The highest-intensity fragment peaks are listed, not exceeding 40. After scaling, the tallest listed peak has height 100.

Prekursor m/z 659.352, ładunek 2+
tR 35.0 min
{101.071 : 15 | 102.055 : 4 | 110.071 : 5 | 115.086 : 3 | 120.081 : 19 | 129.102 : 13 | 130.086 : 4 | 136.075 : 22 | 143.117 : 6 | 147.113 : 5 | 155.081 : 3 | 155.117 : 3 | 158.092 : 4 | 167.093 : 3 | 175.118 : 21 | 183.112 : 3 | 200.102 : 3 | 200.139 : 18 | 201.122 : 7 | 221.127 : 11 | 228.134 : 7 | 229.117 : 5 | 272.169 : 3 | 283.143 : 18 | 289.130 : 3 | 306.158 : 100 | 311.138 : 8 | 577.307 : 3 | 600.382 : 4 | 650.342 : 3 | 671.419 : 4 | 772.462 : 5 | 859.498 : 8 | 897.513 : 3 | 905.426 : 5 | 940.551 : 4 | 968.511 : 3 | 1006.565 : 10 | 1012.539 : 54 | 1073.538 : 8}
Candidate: [+57.0215]-AVSALRLEDMR 0.35
Observed mass: 1316.689 Da
Peak identities: a_1 at 101.071, immonium E at 102.055, y_1-NH3 at 158.092, y_1 at 175.118, a_2 at 200.139, b_2 at 228.134, y_2-NH3 at 289.130, y_2 at 306.158, precursor-H2O^2 at 650.342, b_8 at 897.513, b_9 at 1012.539, y_9-NH3 at 1073.538

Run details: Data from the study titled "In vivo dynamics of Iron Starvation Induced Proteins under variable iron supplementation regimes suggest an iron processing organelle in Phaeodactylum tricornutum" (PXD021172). In terms of species, the sample is from Phaeodactylum tricornutum. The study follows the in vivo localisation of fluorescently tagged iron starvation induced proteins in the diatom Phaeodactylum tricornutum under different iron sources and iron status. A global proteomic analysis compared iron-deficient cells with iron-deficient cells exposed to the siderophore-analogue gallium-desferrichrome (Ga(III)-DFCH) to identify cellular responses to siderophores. Protein digestion was performed with trypsin. Run on Q Exactive Plus.